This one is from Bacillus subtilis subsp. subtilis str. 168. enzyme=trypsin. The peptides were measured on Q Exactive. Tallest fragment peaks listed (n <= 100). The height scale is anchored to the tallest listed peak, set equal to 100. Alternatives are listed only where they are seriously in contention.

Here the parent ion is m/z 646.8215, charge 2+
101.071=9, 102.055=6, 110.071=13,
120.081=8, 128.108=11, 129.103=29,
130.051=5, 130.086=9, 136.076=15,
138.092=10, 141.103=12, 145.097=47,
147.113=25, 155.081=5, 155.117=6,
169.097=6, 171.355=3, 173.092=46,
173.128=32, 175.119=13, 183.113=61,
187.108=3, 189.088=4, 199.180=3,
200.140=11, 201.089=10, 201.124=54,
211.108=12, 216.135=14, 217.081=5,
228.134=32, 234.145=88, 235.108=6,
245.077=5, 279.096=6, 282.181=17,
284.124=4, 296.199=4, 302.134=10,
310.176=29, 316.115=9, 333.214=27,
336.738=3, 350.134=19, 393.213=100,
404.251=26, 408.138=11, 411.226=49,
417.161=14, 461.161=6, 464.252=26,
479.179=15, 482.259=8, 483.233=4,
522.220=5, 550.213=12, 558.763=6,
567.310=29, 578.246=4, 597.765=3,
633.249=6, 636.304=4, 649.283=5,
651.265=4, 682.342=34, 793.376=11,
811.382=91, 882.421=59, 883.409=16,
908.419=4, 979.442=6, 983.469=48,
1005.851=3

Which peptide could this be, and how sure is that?
[Gln->pyro-Glu]-QVVTAEDYAVSK (secure, 99%)

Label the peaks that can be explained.
* 147.11 = y1
* 234.15 = y2
* 333.21 = y3
* 404.25 = y4
* 567.31 = y5
* 682.34 = y6
* 811.38 = y7
* 882.42 = y8
* 983.47 = y9
* 211.11 = b2
* 310.18 = b3
* 411.23 = b4
* 482.26 = b5
* 129.10 = y1-H2O
* 130.09 = y1-NH3
* 216.14 = y2-H2O
* 793.38 = y7-H2O
* 483.23 = y9-H2O++
* 393.21 = b4-H2O
* 464.25 = b5-H2O
* 183.11 = a2
* 282.18 = a3
* 145.10 = TA-CO internal
* 155.08 = TA-H2O internal
* 169.10 = VS-H2O internal
* 173.09 = TA internal
* 173.13 = VT-CO internal
* 187.11 = VS internal
* 201.09 = AE internal
* 201.12 = VT internal
* 217.08 = ED-CO internal
* 235.11 = YA internal
* 245.08 = ED internal
* 279.10 = DY internal
* 284.12 = TAE-H2O internal
* 302.13 = TAE internal
* 316.12 = AED internal
* 350.13 = DYA internal
* 408.14 = EDY internal
* 417.16 = TAED internal
* 479.18 = AEDY internal
* 101.07 = immonium Q
* 102.06 = immonium E
* 136.08 = immonium Y

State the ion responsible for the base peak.
The ion b4-H2O gives the peak at m/z 393.213; it corresponds to the first 4 residues (QVVT), charge 1+ after loss of water.

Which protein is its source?
Phosphoglucomutase (pgcA, P18159), residues 491 to 502.

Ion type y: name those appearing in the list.
y1, y2, y3, y4, y5, y6, y7, y8 and y9.

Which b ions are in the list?
b2, b3, b4 and b5.